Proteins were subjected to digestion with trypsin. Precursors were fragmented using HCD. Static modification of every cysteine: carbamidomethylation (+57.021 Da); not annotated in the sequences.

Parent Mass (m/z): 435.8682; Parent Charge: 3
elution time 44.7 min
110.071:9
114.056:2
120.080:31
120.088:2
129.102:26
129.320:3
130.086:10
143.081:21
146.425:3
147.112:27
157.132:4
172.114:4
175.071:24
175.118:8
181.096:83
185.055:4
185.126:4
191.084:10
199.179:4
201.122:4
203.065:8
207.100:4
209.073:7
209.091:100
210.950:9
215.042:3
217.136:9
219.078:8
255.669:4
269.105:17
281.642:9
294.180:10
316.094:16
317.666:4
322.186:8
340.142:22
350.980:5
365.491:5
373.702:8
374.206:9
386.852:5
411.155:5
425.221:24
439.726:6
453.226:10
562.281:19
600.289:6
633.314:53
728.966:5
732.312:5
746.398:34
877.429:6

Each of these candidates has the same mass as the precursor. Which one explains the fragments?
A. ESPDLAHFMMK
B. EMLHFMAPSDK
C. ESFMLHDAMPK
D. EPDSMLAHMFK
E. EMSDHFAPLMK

D fits best.

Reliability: high
Assigned peaks:
immonium H	110.071
immonium F	120.080
y1-H2O	129.102
y1-NH3	130.086
y1	147.112
internal-LA-CO	157.132
internal-DS-CO	175.071
internal-DS-H2O	185.055
internal-LA	185.126
internal-SM-CO	191.084
internal-DS	203.065
b2-H2O	209.091
internal-SM	219.078
internal-HM	269.105
y4²⁺	281.642
y2	294.180
internal-LAH	322.186
internal-AHM	340.142
y6²⁺	373.702
y3	425.221
internal-MLAH	453.226
y4	562.281
y5	633.314
y6	746.398
y7	877.429